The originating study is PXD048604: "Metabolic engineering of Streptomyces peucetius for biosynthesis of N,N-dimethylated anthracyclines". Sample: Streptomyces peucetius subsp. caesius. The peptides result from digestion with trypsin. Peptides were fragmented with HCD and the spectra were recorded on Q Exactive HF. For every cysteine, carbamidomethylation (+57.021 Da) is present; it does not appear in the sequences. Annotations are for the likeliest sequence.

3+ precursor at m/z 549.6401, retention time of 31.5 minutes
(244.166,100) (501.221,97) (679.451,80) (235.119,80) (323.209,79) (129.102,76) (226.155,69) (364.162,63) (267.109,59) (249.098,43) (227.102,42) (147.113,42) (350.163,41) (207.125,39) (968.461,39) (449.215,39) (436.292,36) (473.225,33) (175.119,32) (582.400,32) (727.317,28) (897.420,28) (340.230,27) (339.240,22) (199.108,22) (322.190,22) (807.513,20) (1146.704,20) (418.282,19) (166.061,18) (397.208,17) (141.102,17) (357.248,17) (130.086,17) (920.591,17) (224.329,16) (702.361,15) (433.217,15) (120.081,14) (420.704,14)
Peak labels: {"147.113": "y1 +K", "244.166": "y2 +P", "357.248": "y3 +L", "582.400": "y5 +PK", "679.451": "y6 +P", "340.230": "y6^2", "807.513": "y8 +GA", "920.591": "y9 +L", "267.109": "b2 +(ac)-SH", "364.162": "b3 +P", "501.221": "b4 +H", "727.317": "b6 +PE", "420.704": "b7^2 +L", "897.420": "b8 +G", "449.215": "b8^2", "968.461": "b9 +A", "129.102": "y1-H2O", "130.086": "y1-NH3", "226.155": "y2-H2O", "339.240": "y3-H2O", "249.098": "b2-H2O", "473.225": "a4", "199.108": "int(PE-CO)", "207.125": "int(HP-CO)", "227.102": "int(PE)", "235.119": "int(HP)", "323.209": "int(PPK)", "397.208": "int(PELG)", "436.292": "int(PPKL)"}
What it could be:
1. (ac)-SHPHPELGAPPKLPK: 99%
Theoretical neutral mass: 1645.8940 Da
Matched intensity: 85%
Cleavages seen: 11 of 14
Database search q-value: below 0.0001